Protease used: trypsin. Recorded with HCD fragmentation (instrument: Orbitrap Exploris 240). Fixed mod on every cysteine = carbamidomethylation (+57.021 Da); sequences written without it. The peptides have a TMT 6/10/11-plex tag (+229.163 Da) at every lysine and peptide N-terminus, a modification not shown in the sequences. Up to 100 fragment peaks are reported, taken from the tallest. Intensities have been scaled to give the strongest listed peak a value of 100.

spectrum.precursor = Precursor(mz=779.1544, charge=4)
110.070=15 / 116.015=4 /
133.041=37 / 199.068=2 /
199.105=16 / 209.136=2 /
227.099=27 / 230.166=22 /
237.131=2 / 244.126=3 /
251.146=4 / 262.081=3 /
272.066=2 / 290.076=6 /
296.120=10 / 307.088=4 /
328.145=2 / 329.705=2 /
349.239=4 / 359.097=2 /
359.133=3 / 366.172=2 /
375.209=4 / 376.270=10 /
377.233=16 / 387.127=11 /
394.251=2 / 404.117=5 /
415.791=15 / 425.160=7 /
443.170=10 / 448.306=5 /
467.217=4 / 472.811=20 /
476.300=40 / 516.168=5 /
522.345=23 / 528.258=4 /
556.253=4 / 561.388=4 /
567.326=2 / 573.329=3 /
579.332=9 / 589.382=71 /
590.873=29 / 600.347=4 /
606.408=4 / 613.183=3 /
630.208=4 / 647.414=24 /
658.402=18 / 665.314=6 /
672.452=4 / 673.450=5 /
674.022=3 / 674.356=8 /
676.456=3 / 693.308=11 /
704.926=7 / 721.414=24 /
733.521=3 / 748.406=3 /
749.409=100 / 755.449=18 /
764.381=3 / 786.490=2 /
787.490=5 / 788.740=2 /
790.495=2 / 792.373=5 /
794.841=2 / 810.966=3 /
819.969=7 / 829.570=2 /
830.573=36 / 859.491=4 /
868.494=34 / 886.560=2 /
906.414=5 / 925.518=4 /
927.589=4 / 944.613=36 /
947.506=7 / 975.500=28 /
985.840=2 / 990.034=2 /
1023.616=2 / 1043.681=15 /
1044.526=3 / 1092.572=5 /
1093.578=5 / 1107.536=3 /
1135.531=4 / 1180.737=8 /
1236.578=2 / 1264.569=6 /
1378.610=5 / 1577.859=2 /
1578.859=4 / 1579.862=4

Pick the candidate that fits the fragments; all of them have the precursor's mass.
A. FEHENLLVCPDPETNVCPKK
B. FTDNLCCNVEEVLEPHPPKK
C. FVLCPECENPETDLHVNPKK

C (FVLCPECENPETDLHVNPKK). Matched b and y ion counts: 5 for A, 5 for B and 27 for C.

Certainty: 0.99
Fragment matches: y(1) +K = 376.270; y(2) +K = 733.521; y(3) +P = 830.573; y(3) 2+ = 415.791; y(4) +N = 944.613; y(4) 2+ = 472.811; y(5) +V = 1043.681; y(5) 2+ = 522.345; y(6) +H = 1180.737; y(6) 2+ = 590.873; y(6) 3+ = 394.251; y(7) 2+ +L = 647.414; y(8) 2+ +D = 704.926; y(9) 2+ +T = 755.449; y(10) 2+ +E = 819.969; y(11) 2+ +P = 868.494; y(11) 3+ = 579.332; y(12) 2+ +N = 925.518; y(13) 2+ +E = 990.034; b(1) +F = 377.233; b(2) +V = 476.300; b(3) +L = 589.382; b(4) +C = 749.409; b(6) +PE = 975.500; b(7) +C = 1135.531; b(8) +E = 1264.569; b(9) +N = 1378.610; y(4)-NH3 = 927.589; y(10)-H2O 2+ = 810.966; y(11)-H2O 2+ = 859.491; a(1) = 349.239; a(2) = 448.306; a(3) = 561.388; a(4) = 721.414; a(6) = 947.506; a(7) = 1107.536; a(8) = 1236.578; int(PE-CO) = 199.105; int(HV-CO) = 209.136; int(PE) = 227.099; int(HV) = 237.131; int(LH) = 251.146; int(EC-CO) = 262.081; int(EC-H2O) = 272.066; int(EC) = 290.076; int(PET) = 328.145; int(DLH) = 366.172; int(CPE) = 387.127; int(CEN) = 404.117; int(PETD) = 443.170; int(TDLH) = 467.217; int(PECE) = 516.168; int(PETDL) = 556.253; int(PECEN) = 630.208; int(PETDLH) = 693.308; imm(H) = 110.070; imm(C(cam)) = 133.041; whole tag = 230.166